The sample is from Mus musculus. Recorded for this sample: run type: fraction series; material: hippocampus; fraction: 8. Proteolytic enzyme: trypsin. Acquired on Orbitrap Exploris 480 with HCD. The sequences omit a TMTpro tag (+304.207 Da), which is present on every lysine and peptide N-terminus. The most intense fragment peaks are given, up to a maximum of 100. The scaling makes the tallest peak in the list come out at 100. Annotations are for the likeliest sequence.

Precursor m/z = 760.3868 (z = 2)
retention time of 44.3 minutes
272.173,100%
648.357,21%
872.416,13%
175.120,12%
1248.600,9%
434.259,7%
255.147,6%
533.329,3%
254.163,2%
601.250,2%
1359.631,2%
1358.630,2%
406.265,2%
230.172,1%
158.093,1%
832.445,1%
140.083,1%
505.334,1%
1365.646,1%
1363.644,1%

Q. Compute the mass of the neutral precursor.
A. It is 1518.759 Da, since (m/z − 1.00728) × 2 gives that value.

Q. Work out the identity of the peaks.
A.
  175.120 y1 +R
  272.173 y2 +P
  872.416 y8
  434.259 b1 +E
  533.329 b2 +V
  648.357 b3 +D
  832.445 b5 +PS
  1248.600 b9
  158.093 y1-17
  254.163 y2-18
  255.147 y2-17
  406.265 a1
  505.334 a2
  601.250 int PSTEAD

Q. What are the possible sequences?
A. {"EVDPSTEADPR": "near certain, 99%"}

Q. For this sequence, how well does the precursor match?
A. Since the calculated m/z is 760.3816, the error works out to +6.8 ppm.

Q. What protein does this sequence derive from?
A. Isoform 2 of Sequestosome-1 (Sqstm1, Q64337-2), residues 347 to 357.

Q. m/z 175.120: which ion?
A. That's y1 at m/z 175.120, in other words the last residue (R), charge 1+.

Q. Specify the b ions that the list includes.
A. b1, b2, b3, b5 and b9.